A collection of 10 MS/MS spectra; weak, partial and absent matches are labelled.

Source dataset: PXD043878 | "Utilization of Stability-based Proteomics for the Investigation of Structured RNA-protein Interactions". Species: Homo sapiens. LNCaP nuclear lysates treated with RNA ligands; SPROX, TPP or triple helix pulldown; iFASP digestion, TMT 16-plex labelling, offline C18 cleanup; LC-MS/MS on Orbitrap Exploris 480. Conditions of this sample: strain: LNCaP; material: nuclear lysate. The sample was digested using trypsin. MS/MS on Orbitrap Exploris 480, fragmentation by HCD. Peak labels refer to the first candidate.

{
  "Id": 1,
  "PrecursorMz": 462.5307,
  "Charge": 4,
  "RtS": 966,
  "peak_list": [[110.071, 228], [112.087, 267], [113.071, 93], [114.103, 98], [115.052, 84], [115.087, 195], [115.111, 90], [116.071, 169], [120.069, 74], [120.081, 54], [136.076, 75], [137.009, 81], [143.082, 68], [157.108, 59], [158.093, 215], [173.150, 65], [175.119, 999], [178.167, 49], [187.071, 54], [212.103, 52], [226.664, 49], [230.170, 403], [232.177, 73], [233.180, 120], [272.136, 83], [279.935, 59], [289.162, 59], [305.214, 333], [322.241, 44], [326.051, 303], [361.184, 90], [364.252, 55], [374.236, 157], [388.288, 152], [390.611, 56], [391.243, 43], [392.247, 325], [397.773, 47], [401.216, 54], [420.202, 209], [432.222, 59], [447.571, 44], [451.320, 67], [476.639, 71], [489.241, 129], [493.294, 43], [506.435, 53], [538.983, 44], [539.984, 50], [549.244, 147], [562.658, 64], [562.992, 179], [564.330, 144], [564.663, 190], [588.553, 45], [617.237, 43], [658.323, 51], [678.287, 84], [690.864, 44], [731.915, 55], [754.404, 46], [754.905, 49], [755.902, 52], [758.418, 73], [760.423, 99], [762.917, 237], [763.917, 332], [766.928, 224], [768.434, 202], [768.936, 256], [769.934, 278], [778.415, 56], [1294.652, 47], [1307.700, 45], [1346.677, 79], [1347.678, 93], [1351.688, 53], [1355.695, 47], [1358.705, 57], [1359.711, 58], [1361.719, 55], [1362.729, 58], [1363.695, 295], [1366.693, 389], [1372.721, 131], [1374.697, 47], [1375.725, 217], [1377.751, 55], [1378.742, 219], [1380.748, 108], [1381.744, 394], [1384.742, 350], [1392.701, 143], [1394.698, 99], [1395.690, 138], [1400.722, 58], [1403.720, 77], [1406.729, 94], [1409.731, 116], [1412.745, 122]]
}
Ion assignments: y1 +R at 175.119, y2 +N at 289.162, y3 +M at 420.202, y4 +E at 549.244, y5 +E at 678.287, b2³⁺ +[+304.2071]-K[+304.2071]K[+304.2071] at 390.611, b4³⁺ +EE at 476.639, y1-H2O at 157.108, y1-NH3 at 158.093, y2-NH3 at 272.136, R-NH3 immonium at 112.087, cleaved tag at 305.214
Best match: [+304.2071]-K[+304.2071]K[+304.2071]EEMNR
How sure: 0.85
Runners-up: -

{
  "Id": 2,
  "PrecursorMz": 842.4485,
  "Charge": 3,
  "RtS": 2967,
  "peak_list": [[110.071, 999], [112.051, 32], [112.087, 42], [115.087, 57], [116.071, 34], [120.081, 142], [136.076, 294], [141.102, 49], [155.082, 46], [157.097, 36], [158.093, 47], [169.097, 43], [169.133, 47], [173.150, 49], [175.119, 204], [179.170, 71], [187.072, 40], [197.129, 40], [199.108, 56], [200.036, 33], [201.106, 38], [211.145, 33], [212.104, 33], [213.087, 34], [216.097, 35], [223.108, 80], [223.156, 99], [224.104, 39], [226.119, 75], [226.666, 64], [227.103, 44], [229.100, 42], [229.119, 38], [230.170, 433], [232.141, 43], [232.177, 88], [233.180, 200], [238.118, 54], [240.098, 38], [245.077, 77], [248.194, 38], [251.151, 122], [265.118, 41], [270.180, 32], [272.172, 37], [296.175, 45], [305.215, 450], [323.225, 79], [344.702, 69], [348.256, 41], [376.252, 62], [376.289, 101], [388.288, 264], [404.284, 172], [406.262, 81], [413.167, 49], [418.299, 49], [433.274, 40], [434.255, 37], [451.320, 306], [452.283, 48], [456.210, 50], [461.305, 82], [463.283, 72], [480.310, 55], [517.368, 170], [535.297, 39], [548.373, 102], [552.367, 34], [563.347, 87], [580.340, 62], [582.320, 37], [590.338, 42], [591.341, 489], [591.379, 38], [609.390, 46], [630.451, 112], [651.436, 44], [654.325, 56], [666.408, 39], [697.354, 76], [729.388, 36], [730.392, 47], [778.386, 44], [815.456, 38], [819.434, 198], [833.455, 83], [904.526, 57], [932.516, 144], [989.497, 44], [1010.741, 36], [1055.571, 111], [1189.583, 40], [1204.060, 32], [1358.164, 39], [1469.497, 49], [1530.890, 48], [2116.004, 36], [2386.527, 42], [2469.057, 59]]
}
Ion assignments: no assignments
Best match: unknown

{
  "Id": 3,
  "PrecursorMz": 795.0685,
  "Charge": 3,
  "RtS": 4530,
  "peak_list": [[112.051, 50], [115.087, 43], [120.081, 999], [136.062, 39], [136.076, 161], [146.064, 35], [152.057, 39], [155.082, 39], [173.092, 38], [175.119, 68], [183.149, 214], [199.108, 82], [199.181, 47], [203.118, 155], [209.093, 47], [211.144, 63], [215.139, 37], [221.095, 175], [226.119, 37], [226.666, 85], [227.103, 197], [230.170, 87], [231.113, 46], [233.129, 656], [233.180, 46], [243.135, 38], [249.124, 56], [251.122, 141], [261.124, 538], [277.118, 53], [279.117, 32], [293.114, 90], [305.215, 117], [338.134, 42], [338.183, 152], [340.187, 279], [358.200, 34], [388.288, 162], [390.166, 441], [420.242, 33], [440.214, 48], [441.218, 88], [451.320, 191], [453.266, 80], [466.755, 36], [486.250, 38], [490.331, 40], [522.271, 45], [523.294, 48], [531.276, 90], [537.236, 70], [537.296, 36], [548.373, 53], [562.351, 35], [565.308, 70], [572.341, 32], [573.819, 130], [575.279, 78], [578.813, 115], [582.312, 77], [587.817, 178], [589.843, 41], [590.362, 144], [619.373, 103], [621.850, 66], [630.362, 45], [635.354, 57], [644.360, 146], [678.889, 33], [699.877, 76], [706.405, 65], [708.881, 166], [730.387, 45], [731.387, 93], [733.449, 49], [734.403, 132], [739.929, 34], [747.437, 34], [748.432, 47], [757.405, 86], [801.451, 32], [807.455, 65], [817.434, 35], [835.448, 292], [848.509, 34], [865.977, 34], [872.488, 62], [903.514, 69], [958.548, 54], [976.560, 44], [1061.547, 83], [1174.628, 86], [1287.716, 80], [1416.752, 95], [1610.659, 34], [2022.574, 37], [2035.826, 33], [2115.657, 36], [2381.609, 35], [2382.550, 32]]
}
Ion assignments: no assignments
Best match: none found

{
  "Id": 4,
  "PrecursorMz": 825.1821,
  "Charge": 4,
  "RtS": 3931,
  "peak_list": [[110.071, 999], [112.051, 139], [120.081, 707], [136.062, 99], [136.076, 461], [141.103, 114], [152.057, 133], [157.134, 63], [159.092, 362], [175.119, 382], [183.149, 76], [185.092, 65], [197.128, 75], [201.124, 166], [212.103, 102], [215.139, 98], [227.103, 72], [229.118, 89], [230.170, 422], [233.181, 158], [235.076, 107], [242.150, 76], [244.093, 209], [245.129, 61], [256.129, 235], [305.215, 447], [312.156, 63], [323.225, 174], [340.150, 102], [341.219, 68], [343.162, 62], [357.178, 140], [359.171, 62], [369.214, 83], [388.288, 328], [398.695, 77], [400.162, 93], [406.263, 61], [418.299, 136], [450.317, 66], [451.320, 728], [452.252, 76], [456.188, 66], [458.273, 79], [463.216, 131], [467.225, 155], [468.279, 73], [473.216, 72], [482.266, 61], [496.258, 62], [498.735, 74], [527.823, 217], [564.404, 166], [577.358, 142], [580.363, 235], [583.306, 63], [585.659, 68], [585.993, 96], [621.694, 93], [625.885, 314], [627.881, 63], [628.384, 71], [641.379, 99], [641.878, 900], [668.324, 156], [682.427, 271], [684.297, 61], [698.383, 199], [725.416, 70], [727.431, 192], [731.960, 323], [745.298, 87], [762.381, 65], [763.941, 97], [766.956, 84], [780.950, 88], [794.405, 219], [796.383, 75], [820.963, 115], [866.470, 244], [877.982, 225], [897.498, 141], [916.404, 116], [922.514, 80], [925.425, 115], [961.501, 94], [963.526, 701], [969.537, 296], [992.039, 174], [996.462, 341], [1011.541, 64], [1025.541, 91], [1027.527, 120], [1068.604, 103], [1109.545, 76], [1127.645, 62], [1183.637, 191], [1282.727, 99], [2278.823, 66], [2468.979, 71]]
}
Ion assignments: no assignments
Best match: no peptide assigned

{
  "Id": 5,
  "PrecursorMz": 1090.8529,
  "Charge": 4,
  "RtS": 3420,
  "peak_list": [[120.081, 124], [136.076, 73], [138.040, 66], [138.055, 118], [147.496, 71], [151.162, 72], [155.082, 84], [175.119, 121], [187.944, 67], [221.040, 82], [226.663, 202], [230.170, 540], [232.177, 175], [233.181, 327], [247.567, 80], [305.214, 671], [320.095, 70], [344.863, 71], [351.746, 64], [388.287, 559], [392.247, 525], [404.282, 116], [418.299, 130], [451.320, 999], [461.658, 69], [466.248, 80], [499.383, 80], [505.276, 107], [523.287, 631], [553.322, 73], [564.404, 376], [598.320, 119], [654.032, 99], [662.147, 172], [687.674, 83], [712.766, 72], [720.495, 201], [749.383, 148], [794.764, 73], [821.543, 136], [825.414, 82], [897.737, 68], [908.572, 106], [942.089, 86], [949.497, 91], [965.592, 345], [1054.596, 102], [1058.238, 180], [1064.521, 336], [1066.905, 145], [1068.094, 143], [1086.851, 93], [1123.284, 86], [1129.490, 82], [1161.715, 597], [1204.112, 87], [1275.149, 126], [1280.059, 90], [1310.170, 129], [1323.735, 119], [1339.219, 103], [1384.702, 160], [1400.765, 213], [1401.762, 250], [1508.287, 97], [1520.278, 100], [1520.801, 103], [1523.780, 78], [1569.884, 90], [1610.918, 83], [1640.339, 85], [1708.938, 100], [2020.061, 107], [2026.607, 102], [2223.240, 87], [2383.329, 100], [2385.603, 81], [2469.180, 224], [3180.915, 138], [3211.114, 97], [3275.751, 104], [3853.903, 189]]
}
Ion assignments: no assignments
Best match: not identified

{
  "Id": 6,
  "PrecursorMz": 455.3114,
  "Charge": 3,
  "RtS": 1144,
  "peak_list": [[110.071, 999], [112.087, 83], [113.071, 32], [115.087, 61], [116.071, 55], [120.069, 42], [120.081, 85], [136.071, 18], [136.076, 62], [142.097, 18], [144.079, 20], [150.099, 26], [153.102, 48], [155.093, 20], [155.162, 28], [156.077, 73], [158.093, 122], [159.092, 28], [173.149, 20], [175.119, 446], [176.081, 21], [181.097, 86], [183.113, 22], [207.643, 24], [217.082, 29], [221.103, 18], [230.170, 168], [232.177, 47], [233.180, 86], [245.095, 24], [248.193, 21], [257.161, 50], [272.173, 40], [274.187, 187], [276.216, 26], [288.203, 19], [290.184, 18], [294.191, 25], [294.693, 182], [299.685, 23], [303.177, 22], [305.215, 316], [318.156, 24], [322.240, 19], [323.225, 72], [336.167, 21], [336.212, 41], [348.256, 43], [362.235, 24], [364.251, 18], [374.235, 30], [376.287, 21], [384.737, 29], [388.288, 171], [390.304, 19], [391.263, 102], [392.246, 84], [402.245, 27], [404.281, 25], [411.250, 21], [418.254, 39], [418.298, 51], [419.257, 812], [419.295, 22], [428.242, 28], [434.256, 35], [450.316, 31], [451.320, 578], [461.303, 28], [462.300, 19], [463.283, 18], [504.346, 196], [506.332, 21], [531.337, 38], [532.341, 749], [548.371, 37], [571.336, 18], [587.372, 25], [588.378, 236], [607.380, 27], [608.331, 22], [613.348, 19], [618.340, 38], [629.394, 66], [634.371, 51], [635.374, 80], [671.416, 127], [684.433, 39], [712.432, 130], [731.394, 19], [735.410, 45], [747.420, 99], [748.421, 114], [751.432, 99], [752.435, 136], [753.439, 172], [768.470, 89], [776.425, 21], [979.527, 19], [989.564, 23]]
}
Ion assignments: no assignments
Best match: none found

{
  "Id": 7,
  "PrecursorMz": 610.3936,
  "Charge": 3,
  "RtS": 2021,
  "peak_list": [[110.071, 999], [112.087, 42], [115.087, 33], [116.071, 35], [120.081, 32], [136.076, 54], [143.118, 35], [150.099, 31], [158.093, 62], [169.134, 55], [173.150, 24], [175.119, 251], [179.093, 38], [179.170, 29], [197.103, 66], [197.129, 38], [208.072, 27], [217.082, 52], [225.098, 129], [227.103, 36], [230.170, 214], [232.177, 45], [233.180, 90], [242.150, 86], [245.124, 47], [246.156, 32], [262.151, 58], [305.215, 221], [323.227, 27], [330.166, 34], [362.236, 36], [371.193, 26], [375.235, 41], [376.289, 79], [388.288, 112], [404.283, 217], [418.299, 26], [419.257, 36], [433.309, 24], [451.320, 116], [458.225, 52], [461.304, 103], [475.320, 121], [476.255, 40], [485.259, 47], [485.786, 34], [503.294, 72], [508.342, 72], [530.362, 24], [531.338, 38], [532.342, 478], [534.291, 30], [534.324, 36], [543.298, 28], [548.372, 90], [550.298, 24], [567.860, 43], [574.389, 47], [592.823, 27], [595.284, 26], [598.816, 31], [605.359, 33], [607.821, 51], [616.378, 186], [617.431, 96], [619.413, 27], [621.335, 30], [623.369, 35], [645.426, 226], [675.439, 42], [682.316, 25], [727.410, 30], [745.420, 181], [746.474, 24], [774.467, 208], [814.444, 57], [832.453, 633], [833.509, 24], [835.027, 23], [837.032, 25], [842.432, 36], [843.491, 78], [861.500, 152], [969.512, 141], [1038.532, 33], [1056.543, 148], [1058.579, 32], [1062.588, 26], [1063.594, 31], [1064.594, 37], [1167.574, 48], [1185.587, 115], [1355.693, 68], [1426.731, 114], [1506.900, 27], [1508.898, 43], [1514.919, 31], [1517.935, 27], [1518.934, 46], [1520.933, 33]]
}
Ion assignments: y1 +K[+304.2071] at 451.320, y2 +G at 508.342, y3 +D at 623.369, b1 +[+304.2071]-G at 362.236, b2 +V at 461.304, b3 +I at 574.389, b4 +T at 675.439, y3-H2O at 605.359, a2 at 433.309, cleaved tag at 305.215
Best match: [+304.2071]-GVITVK[+304.2071]DGK[+304.2071]
How sure: 0.90
Runners-up: -

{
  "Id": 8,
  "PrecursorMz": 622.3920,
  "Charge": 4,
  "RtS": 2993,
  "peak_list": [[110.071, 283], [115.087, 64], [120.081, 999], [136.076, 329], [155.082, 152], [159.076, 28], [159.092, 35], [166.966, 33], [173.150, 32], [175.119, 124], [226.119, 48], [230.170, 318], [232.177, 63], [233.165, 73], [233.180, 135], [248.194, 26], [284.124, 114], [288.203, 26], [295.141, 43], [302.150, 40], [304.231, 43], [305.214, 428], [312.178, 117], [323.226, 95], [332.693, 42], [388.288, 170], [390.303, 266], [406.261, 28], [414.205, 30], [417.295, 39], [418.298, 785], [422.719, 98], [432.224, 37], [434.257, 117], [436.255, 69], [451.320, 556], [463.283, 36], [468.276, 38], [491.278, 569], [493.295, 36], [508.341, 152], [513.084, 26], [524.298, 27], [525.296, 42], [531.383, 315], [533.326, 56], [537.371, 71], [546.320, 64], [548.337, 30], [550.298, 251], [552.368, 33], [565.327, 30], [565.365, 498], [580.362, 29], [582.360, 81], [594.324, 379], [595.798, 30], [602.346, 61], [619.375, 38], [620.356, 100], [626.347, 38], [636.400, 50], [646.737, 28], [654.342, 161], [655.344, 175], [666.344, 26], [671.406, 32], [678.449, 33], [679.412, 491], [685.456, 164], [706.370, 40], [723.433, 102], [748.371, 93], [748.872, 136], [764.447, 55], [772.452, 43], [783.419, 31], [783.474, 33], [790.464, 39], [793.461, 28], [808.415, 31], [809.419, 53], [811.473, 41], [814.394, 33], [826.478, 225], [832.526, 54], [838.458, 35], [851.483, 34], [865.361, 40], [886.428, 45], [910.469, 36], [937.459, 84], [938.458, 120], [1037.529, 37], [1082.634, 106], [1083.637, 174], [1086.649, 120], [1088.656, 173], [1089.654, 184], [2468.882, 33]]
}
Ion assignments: no assignments
Best match: not identified

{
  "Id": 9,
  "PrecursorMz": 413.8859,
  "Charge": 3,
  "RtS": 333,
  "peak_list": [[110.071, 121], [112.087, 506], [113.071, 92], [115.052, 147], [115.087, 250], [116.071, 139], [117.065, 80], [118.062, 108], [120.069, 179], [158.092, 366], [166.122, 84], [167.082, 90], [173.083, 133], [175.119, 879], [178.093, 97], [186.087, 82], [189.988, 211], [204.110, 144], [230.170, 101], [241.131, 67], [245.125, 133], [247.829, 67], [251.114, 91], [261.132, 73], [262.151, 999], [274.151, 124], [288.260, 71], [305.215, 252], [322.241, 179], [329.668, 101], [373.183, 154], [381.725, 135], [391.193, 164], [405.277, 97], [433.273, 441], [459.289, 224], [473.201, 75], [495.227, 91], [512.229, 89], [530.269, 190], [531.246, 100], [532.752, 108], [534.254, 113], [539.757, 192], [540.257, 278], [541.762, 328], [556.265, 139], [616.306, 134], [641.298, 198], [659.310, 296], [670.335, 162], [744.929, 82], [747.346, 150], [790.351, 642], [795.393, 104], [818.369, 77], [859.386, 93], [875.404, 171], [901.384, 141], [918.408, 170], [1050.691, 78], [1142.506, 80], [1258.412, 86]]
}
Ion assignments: y1 +R at 175.119, y2 +S at 262.151, y3 +E at 391.193, y4²⁺ +R at 274.151, b1 +[+304.2071]-Q at 433.273, y1-NH3 at 158.092, y2-NH3 at 245.125, y3-H2O at 373.183, y4-NH3 at 530.269, y5-NH3 at 659.310, y5-H2O²⁺ at 329.668, y6-NH3 at 790.351, a1 at 405.277, R-NH3 immonium at 112.087, cleaved tag at 305.215
Best match: [+304.2071]-QMERESR
How sure: 0.90
Runners-up: -

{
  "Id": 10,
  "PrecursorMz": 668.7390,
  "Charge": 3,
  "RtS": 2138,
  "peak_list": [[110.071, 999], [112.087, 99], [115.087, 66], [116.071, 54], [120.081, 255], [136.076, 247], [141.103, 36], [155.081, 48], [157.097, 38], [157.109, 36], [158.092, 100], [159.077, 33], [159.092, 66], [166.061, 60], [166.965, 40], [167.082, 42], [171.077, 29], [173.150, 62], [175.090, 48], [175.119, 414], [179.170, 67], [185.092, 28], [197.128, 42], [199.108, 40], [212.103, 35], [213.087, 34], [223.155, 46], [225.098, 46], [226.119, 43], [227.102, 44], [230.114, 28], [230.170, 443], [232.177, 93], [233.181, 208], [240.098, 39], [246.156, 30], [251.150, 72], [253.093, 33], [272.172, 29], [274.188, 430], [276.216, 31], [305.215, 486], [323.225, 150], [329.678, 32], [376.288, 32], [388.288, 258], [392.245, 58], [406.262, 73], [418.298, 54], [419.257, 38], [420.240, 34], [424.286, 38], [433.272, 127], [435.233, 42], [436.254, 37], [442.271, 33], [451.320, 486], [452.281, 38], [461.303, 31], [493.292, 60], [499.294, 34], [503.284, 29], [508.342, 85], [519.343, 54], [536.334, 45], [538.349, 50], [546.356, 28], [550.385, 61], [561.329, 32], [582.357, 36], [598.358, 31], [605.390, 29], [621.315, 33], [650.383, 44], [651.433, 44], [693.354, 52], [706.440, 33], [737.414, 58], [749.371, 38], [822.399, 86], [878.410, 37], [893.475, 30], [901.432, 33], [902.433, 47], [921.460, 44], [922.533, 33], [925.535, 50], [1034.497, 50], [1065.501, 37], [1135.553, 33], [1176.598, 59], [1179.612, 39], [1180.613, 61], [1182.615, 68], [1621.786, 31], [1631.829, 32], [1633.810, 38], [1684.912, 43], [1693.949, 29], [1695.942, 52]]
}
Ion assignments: y1 +K[+304.2071] at 451.320, y2 +S at 538.349, y3 +I at 651.433, b1 +[+304.2071]-Q at 433.272, b3 +ME at 693.354, b4 +E at 822.399, b5 +V at 921.460, a5 at 893.475, cleaved tag at 305.215
Best match: [+304.2071]-QMEEVK[+304.2071]ISK[+304.2071]
How sure: 0.90
Runners-up: -